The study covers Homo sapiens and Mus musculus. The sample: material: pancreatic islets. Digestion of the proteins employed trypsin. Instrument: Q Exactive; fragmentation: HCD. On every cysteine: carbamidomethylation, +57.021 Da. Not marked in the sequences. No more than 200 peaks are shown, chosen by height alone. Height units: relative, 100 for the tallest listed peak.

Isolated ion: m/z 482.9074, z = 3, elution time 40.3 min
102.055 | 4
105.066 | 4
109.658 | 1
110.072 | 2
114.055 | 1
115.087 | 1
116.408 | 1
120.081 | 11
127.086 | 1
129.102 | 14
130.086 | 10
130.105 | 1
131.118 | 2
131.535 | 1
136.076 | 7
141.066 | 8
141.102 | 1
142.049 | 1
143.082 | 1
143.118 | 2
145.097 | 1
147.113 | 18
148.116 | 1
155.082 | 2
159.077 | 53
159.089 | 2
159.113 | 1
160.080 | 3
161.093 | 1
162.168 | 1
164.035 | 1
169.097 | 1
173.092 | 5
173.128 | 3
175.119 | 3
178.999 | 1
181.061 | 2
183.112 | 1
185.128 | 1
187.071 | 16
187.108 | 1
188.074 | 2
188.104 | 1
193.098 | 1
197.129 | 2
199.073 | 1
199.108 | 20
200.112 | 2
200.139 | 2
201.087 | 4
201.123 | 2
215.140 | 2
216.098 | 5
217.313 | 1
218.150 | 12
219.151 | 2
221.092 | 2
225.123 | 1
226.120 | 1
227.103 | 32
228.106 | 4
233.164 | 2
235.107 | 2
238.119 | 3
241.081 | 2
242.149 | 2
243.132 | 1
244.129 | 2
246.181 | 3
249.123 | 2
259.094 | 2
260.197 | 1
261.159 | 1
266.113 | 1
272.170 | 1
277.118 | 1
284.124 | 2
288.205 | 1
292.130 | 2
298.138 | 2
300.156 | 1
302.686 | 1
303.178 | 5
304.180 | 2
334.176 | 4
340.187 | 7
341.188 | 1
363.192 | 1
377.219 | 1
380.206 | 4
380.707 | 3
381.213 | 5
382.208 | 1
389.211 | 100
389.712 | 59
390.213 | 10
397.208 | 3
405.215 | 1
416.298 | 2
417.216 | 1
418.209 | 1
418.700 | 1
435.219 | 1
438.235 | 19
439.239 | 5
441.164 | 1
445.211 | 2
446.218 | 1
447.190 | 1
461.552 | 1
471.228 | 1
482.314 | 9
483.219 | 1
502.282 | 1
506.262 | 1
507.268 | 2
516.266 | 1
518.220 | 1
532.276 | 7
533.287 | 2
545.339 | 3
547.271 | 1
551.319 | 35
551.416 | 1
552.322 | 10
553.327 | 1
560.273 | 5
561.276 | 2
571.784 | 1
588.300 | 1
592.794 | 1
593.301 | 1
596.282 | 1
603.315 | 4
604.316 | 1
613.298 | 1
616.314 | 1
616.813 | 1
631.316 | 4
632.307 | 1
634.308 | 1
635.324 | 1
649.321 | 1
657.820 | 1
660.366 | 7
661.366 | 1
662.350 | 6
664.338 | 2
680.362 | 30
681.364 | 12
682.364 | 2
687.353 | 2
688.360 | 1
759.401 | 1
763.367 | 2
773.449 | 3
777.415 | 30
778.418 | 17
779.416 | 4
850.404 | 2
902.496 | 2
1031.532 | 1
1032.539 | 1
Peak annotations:
- y1, 147.113
- y3, 416.298
- y4, 545.339
- y5, 660.366
- y6, 773.449
- y7, 902.496
- y8, 1031.532
- y8++, 516.266
- y10++, 616.314
- b2, 216.098
- y1-H2O, 129.102
- y1-NH3, 130.086
- y3-NH3++, 200.139
- y8-H2O++, 507.268
- y9-H2O++, 571.784
- b2-NH3, 199.073
- a2, 188.104
- imm(E), 102.055
- y1-H2O isotope, 130.105
- y1 isotope, 148.116
- y10++ isotope, 616.813
- y5 isotope, 661.366
- y8 isotope, 1032.539
Top candidate: SQAEEEIDEIRK
Certainty: strong
Modified residues: none | Calculated mass: 1445.6998 Da | Mass error: +0.4 ppm | Matched intensity: 10% | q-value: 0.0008 | From protein: FK506-binding protein 15 (FKBP15, Q5T1M5) | Protein positions: 755-766 | Species: Homo sapiens | Residues whose order the peaks leave open: S1-Q2, A3-E4, I10-R11
Another precursor seems to contribute: DAPELGYAK/2 at m/z 482.24, with b2 187.071, y2 218.150, b3 284.124, y3 381.213, y4 438.235, y5 551.319, y6 680.362, y7 777.415